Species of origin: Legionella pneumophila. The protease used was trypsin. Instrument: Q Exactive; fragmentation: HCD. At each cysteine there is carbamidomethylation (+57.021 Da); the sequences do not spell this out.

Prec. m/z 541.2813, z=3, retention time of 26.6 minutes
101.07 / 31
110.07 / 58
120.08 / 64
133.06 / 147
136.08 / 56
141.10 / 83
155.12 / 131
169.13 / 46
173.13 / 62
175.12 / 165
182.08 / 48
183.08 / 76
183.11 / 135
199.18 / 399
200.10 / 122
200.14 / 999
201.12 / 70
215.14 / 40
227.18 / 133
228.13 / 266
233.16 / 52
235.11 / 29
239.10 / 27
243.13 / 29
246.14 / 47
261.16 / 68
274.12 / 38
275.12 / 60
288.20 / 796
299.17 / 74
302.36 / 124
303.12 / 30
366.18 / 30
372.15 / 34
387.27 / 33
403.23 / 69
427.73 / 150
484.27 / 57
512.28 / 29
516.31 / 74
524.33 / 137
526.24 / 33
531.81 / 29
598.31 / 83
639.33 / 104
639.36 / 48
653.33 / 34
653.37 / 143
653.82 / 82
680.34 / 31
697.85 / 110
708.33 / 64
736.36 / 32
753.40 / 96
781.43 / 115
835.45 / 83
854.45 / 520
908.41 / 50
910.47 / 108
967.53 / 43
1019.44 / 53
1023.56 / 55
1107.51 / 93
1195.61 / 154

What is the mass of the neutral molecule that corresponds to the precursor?
The value is 1620.822 Da, the product of (m/z − 1.00728) and 3.

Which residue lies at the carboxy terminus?
Arginine, i.e. R.

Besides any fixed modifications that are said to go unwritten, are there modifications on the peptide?
Negative.

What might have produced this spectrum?
NIAQGDLEQHLDIR
Probability correct: 0.99

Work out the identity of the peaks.
101.07 imm(Q), 110.07 imm(H), 175.12 y1, 200.10 internal AQ, 200.14 a2, 215.14 internal LE-28, 228.13 b2, 243.13 internal LE, 288.20 y2, 299.17 b3, 366.18 internal HLD, 372.15 internal AQGD, 403.23 y3, 512.28 y8^2, 516.31 y4, 598.31 y10^2, 653.33 y11-18^2, 653.37 y5, 653.82 y11-17^2, 697.85 y12^2, 781.43 y6, 910.47 y7, 1023.56 y8, 1195.61 y10